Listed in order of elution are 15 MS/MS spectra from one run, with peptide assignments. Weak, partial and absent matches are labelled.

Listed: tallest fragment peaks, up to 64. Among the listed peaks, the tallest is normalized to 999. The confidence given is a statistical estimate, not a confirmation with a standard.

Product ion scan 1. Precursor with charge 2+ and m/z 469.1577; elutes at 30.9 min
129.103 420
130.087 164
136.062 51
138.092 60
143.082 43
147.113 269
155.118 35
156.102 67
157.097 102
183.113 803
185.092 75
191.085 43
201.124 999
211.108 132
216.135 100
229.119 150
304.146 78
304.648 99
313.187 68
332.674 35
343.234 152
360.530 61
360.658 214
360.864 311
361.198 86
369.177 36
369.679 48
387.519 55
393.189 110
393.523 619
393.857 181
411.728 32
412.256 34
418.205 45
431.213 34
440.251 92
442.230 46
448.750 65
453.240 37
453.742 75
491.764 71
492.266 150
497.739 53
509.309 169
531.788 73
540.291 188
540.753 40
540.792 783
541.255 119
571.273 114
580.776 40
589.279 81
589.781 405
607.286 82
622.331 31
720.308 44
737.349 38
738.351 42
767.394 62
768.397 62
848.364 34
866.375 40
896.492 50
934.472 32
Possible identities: unassigned

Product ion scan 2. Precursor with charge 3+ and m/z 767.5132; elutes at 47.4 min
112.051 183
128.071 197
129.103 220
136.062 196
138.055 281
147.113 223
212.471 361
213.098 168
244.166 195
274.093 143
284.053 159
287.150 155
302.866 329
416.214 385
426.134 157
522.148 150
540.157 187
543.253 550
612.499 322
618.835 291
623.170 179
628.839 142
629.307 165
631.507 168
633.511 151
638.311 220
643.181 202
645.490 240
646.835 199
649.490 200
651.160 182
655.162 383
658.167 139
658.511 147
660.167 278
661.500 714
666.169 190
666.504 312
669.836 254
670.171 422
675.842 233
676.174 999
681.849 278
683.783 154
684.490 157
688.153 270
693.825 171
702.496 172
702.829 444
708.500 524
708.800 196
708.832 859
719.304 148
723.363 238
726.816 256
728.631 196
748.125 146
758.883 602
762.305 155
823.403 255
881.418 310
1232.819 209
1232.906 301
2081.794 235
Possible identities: none found

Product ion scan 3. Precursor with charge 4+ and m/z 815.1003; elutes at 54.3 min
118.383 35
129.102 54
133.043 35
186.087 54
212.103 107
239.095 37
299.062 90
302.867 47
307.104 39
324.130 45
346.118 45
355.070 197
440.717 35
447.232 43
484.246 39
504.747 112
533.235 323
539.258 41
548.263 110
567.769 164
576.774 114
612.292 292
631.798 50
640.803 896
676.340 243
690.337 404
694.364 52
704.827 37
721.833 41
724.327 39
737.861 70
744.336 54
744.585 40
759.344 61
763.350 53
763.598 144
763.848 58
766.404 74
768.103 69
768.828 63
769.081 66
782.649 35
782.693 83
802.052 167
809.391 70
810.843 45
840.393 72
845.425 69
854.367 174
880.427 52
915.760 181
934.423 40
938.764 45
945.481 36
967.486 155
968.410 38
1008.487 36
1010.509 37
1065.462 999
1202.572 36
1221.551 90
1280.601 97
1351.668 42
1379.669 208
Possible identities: {"ANC[+57.0215]S[+79.9663]PEDPC[+57.0215]QETVSKPEVSKEATADQGSR": "fairly confident, 90%"}
Elemental formula: C126H206N39O56PS2
Peak identities:
- 915.76: y_25³⁺
- 802.05: y_22³⁺
- 840.39: y_23³⁺
- 737.86: y_14²⁺
- 845.43: y_16²⁺
- 769.08: y_27⁴⁺+i
- 768.83: y_27⁴⁺
- 186.09: b_2
- 346.12: b_3
- 810.84: parent-NH3⁴⁺
- 447.23: y_4
- 934.42: y_9
- 945.48: y_18²⁺
- 1202.57: y_22²⁺
- 133.04: immonium C(cam)

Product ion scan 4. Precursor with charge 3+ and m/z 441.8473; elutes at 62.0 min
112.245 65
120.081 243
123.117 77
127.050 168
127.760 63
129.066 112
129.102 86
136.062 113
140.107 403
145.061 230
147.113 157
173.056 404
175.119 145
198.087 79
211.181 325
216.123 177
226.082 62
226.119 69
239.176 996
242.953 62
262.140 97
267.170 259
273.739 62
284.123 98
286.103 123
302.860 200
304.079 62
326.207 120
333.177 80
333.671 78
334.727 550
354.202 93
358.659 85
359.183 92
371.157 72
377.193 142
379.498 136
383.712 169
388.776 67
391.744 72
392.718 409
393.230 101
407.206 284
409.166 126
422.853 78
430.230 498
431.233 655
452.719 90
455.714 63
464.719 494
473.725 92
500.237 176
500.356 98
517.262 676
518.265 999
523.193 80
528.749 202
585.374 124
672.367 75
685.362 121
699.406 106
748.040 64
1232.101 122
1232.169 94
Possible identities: no peptide assigned

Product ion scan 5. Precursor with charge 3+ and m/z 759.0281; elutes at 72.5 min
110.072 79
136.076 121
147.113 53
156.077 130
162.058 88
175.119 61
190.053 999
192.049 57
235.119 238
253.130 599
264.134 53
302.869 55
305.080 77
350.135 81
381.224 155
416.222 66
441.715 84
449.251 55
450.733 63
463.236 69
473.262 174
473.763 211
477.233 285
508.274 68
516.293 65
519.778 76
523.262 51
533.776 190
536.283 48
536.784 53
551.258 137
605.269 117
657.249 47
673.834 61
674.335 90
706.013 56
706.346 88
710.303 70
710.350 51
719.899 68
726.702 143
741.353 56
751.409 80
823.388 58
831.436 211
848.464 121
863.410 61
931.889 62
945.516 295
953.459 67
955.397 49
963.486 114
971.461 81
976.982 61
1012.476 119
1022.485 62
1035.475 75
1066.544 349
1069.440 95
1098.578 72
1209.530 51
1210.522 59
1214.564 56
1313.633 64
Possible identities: no reliable match

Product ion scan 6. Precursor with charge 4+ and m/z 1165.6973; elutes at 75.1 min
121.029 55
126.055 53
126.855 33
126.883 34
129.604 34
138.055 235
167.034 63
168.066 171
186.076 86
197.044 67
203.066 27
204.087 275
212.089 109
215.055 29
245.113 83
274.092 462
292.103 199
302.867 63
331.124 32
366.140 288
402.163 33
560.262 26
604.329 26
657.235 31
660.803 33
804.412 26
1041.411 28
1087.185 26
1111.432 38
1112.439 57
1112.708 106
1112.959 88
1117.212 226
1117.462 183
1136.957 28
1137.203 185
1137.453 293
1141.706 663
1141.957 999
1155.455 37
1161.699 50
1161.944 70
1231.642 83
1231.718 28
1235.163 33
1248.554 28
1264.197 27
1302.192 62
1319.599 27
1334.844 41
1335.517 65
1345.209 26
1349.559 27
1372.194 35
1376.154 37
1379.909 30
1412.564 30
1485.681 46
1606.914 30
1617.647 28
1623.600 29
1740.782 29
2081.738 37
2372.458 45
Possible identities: not identified

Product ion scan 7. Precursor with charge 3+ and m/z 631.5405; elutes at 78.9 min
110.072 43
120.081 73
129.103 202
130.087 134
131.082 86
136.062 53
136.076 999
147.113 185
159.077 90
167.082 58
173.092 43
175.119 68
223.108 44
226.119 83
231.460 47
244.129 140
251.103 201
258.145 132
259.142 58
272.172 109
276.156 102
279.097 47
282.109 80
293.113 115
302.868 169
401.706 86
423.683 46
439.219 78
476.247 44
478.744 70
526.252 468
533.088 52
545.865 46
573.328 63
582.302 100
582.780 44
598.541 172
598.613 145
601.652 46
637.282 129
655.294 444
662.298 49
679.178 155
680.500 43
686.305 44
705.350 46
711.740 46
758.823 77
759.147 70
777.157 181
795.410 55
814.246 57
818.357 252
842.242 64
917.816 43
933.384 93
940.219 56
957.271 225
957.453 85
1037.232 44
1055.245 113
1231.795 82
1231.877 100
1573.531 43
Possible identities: not identified

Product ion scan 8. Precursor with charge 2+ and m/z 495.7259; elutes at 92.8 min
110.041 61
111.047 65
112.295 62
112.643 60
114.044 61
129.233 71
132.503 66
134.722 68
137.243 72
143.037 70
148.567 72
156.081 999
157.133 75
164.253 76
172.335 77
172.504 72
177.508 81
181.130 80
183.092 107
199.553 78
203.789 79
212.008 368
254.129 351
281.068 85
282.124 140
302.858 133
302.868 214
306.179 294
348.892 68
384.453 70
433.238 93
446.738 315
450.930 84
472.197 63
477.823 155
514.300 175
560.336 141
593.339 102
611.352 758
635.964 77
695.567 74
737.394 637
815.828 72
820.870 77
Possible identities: not identified

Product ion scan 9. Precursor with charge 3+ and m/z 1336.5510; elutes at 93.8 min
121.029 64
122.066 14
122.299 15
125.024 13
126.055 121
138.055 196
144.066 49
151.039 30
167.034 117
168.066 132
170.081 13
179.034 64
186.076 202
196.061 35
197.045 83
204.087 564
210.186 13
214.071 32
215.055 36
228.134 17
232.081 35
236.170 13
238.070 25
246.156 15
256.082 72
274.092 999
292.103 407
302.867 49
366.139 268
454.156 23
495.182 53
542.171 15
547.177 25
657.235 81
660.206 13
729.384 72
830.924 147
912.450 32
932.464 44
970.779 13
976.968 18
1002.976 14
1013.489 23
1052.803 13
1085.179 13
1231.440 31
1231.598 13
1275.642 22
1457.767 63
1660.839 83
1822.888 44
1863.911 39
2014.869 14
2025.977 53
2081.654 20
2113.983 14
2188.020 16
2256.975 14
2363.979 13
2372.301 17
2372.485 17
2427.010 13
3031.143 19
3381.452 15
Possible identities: no peptide assigned

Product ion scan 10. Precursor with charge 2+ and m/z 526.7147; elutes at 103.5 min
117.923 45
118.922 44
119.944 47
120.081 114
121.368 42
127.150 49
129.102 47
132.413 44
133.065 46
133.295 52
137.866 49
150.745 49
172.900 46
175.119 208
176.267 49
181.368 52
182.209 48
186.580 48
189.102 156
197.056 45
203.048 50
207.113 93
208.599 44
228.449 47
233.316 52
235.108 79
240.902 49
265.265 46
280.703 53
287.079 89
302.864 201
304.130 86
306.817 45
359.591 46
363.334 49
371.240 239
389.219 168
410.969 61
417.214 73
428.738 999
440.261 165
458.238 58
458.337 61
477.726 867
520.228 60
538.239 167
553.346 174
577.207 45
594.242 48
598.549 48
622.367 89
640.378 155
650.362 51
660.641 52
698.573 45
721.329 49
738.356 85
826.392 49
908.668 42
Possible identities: {"S[+79.9663]FSIS[+79.9663]PVR": "fairly confident, 90%"}
Elemental formula: C40H67N11O18P2
Peak identities:
- 477.73: parent-H3PO4²⁺
- 371.24: y_3
- 175.12: y_1
- 553.35: y_5-H3PO4
- 538.24: y_4
- 440.26: y_4-H3PO4
- 640.38: y_6-H3PO4
- 120.08: immonium F
- 207.11: int. FS-CO
- 287.08: a_2
- 304.13: b_3-H3PO4
- 738.36: y_6
- 235.11: int. FS
- 417.21: b_4-H3PO4
- 520.23: y_4-H2O
- 721.33: y_6-NH3

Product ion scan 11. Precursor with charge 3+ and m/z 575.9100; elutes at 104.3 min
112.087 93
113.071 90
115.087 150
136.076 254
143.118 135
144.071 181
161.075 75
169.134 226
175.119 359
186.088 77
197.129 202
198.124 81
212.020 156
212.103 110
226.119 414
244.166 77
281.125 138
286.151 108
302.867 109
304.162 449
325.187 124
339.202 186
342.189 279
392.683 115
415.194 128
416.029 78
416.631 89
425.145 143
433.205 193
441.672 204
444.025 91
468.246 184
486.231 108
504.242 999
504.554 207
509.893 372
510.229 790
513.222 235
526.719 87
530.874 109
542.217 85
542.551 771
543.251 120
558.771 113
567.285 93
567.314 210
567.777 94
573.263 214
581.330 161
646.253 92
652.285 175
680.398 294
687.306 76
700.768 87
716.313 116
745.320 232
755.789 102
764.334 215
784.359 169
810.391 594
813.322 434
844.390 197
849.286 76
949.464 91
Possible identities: unknown

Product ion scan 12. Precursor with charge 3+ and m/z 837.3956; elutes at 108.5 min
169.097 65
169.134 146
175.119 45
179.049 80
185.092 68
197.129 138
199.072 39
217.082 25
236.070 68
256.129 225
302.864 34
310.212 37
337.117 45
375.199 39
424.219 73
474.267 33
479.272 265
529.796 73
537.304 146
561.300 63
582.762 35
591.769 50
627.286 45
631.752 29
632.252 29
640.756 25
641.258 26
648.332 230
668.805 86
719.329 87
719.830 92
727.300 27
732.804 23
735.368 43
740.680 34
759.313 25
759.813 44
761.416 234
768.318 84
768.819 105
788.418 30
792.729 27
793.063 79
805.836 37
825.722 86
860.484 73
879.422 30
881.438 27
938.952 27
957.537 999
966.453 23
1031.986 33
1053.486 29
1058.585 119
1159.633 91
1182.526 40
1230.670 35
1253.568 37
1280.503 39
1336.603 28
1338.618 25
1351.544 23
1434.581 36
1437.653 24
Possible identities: unidentified

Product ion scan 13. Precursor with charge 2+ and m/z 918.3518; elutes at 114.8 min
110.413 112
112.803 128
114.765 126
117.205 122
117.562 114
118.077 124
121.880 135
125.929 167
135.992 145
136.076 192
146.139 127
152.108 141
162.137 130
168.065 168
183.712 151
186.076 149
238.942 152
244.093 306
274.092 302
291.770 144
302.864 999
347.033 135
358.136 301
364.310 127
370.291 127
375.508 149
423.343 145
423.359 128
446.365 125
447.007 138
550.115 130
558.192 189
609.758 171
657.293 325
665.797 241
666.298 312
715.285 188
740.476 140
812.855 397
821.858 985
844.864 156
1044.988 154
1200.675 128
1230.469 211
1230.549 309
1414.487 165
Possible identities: not identified

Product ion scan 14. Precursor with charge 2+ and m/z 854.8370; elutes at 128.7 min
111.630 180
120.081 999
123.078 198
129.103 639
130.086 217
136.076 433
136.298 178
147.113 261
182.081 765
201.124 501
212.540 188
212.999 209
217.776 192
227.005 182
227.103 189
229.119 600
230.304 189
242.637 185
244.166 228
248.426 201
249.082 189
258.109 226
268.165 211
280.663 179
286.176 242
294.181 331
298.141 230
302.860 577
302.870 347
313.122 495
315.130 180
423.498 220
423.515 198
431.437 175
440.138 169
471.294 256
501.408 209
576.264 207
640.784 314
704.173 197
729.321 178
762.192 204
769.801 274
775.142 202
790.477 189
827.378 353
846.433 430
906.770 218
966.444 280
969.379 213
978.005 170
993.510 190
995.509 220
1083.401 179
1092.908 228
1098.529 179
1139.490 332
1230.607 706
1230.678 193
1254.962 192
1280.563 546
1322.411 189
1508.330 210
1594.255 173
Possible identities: not identified

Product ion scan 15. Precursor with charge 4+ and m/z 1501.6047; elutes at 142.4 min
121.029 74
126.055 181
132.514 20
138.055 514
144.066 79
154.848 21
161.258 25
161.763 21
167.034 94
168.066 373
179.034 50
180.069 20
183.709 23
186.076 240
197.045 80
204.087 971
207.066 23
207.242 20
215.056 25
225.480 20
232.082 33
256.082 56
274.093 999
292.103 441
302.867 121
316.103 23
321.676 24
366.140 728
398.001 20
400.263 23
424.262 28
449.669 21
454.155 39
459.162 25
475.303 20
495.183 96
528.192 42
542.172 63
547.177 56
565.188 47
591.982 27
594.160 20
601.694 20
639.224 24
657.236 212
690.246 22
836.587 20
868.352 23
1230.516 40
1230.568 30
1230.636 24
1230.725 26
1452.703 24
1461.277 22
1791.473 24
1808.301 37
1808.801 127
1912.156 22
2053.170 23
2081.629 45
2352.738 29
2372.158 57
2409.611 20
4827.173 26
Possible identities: unknown

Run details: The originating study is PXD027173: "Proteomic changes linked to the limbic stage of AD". The sample material stems from Homo sapiens. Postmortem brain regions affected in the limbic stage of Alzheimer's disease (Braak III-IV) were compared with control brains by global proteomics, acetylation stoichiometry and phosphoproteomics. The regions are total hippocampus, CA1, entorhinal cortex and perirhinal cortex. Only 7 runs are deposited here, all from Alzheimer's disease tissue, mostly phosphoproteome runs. Sample conditions: material: brain tissue, entorhinal cortex; clinical group: Alzheimer's disease (Braak stage III-IV); extract: Fe(III)-IMAC phosphopeptide enrichment. Protease used: trypsin. Acquisition: HCD on Q Exactive HF.